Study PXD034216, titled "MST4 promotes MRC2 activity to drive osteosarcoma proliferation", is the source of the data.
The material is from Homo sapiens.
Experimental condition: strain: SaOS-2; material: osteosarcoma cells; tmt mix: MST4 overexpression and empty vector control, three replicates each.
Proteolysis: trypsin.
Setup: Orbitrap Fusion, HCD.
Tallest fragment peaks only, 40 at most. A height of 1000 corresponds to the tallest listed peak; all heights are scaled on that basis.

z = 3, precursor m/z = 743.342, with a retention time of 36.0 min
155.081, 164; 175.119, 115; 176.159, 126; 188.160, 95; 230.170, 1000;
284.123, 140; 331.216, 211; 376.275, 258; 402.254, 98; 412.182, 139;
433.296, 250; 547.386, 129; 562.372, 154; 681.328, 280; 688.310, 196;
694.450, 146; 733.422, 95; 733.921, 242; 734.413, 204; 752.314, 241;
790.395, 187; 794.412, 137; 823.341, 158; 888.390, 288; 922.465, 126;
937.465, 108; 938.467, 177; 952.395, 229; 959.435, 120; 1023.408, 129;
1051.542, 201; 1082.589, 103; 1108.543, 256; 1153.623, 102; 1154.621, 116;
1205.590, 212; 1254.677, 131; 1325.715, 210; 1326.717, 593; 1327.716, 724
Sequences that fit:
1. [TMT6plex]-M[Oxidation]MEDAEAPGEQLYQQSR (0.50)
2. [TMT6plex]-MM[Oxidation]EDAEAPGEQLYQQSR (0.50)
Same sequence; the site is what is uncertain.
From protein: UPF0449 protein C19orf25 (C19orf25, Q9UFG5)
Location: 51-67
Protein's organism: Homo sapiens
Labelled peaks for the leading candidate:
cleaved tag	230.17
b6-CH4SO	888.39
y5	681.33
y9	1108.54
b4	752.31
b6	952.40
y10	1205.59
b4-CH4SO	688.31
b5	823.34
internal-PGE	284.12
internal-PGEQ	412.18
y6	794.41
y7	922.47
b7-CH4SO	959.44
y1	175.12